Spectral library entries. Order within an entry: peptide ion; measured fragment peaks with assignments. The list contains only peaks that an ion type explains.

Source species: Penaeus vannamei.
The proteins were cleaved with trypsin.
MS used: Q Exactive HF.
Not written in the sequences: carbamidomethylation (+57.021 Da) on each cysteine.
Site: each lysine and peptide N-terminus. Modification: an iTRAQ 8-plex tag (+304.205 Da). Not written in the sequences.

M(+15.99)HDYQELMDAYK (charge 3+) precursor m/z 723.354
101.071/12 (Q immonium), 110.072/33 (H immonium), 136.076/41 (Y immonium), 305.209/26 (whole tag), 352.669/37 (b3^2)
434.199/25 (b4^2), 451.315/73 (y1), 452.242/21 (b1), 498.230/61 (b5^2), 554.241/12 (b6-NH3^2)
562.752/100 (b6^2), 589.300/10 (b2), 614.379/32 (y2), 619.293/23 (b7^2), 640.333/13 (b3-CH4SO)
685.419/25 (y3), 704.326/14 (b3), 742.331/9 (b9^2), 800.443/28 (y4), 867.391/11 (b4)
931.480/23 (y5), 1124.501/8 (b6)
Match probability: 99%